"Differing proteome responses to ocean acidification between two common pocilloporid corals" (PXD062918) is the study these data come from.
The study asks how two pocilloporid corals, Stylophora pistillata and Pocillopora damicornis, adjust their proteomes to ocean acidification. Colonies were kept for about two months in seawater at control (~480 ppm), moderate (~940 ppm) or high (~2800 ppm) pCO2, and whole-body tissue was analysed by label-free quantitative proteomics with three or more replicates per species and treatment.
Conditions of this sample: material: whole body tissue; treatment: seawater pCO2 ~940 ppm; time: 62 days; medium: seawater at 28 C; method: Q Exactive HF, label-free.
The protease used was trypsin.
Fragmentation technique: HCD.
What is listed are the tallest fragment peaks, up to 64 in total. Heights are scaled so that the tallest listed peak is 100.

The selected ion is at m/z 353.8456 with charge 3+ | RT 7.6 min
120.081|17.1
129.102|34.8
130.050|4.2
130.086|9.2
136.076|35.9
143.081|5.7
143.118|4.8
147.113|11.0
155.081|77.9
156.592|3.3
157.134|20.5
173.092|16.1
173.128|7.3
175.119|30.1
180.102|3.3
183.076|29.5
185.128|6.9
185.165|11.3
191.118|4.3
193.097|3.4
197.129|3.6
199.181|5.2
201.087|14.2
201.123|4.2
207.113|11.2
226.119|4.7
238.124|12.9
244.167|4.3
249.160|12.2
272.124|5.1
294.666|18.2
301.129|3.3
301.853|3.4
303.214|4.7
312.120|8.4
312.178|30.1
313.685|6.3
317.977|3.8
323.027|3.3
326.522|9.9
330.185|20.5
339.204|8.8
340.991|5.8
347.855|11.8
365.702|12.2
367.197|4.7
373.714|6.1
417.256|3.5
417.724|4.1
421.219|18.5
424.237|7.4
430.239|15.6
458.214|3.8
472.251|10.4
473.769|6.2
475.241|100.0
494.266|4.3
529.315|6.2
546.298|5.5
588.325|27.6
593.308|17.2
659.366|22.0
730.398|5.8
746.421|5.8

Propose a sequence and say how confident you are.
{"EAEAAIYHR": "99%"}

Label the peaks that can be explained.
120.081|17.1 [n/a]
129.102|34.8 [n/a]
130.050|4.2 [n/a]
130.086|9.2 [n/a]
136.076|35.9 [Imm-Y]
143.081|5.7 [int AA]
143.118|4.8 [n/a]
147.113|11.0 [n/a]
155.081|77.9 [n/a]
156.592|3.3 [y2(2+)]
157.134|20.5 [int AI-CO]
173.092|16.1 [a2]
173.128|7.3 [n/a]
175.119|30.1 [y1]
180.102|3.3 [n/a]
183.076|29.5 [b2-H2O]
185.128|6.9 [int AI]
185.165|11.3 [n/a]
191.118|4.3 [n/a]
193.097|3.4 [n/a]
197.129|3.6 [n/a]
199.181|5.2 [n/a]
201.087|14.2 [b2]
201.123|4.2 [n/a]
207.113|11.2 [n/a]
226.119|4.7 [n/a]
238.124|12.9 [y3(2+)]
244.167|4.3 [n/a]
249.160|12.2 [n/a]
272.124|5.1 [int AEA]
294.666|18.2 [y4(2+)]
301.129|3.3 [int YH]
301.853|3.4 [n/a]
303.214|4.7 [n/a]
312.120|8.4 [b3-H2O]
312.178|30.1 [y2]
313.685|6.3 [n/a]
317.977|3.8 [n/a]
323.027|3.3 [n/a]
326.522|9.9 [n/a]
330.185|20.5 [y5(2+)]
339.204|8.8 [n/a]
340.991|5.8 [n/a]
347.855|11.8 [n/a]
365.702|12.2 [y6(2+)]
367.197|4.7 [n/a]
373.714|6.1 [n/a]
417.256|3.5 [n/a]
417.724|4.1 [n/a]
421.219|18.5 [y7-H2O(2+)]
424.237|7.4 [n/a]
430.239|15.6 [n/a]
458.214|3.8 [y3-NH3]
472.251|10.4 [n/a]
473.769|6.2 [n/a]
475.241|100.0 [y3]
494.266|4.3 [n/a]
529.315|6.2 [n/a]
546.298|5.5 [n/a]
588.325|27.6 [y4]
593.308|17.2 [n/a]
659.366|22.0 [y5]
730.398|5.8 [y6]
746.421|5.8 [n/a]

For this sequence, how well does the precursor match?
m/z calculated: 353.8454. Resulting error: +0.4 ppm.

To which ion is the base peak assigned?
At m/z 475.241 the ion is y3, which denotes the last 3 residues (YHR), charge 1+.

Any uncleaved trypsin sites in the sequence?
No missed cleavages.